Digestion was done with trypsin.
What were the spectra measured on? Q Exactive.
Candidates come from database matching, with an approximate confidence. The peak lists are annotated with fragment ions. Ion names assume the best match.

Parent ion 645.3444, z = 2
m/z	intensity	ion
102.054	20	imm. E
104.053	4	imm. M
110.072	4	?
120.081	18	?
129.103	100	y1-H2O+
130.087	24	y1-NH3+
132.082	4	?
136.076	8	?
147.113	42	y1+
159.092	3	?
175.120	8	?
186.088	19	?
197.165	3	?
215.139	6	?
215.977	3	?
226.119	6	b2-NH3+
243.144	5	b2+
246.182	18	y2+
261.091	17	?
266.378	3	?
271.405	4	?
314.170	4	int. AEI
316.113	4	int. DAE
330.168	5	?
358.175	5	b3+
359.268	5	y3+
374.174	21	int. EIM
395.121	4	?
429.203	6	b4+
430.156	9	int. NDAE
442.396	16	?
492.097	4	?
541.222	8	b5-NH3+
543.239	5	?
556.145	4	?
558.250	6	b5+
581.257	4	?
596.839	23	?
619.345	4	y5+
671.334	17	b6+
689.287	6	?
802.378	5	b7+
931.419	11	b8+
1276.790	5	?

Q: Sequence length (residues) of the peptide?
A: A total of 11 residues.

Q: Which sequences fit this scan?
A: {"KNDAEIMEIVK": "confident, 99%"}